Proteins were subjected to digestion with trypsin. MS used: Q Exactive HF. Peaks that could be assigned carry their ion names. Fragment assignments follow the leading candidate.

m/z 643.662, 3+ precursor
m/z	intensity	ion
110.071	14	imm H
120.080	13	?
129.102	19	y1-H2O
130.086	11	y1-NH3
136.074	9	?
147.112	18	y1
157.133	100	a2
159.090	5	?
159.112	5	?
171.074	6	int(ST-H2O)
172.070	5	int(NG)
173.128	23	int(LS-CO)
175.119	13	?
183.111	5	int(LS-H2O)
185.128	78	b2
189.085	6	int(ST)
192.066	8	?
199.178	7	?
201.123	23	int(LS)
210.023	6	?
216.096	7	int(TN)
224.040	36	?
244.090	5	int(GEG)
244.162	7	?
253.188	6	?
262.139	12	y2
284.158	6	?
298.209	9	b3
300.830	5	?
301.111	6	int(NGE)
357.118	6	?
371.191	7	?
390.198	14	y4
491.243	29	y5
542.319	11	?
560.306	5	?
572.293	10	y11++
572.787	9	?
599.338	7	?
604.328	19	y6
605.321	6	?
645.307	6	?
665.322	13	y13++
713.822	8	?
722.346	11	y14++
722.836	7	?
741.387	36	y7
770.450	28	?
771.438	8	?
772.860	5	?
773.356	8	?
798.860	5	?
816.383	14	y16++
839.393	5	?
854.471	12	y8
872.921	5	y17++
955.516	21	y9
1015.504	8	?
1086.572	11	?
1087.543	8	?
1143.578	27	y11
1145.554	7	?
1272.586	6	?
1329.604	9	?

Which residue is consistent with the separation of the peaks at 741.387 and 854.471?
The step is 113.084; leucine or isoleucine (L/I) has residue mass 113.084 and matches it.

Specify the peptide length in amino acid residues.
A total of 19 residues.

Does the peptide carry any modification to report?
No reportable modification.

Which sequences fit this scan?
ALLSTNGEGMTIHLTGADK
Estimated probability: 0.99